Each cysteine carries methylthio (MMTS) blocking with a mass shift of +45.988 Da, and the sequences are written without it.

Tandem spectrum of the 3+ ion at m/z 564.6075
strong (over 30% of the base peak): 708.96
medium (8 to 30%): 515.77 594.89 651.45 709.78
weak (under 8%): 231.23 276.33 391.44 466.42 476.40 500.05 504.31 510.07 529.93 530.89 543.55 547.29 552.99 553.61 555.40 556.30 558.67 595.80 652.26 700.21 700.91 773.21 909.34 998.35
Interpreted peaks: {"y7^2": 466.42, "y10^2 +GAE": 594.89, "y11^2 +I": 651.45, "y12^2 +D": 708.96, "y13^2 +K": 773.21, "y13^3": 515.77, "b2 +FK": 276.33, "b3 +D": 391.44, "b4 +I": 504.31}
Suggested sequence: FKDIGAENNEENRR (90%)
Formula: C69H110N24O26; Precursor error: -1.0 ppm; Explained intensity: 77%; Cleavages seen: 5 of 13; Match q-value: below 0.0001; Residues whose order the peaks leave open: G5-E7, N8-R14

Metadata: The sample comes from Bemisia tabaci. Recorded for this sample: material: whole adult insects; medium: cotton seedlings. Peptides were produced with trypsin as the protease. Instrument | LTQ Orbitrap Velos. The fragment scans are low resolution (about ±0.5 m/z).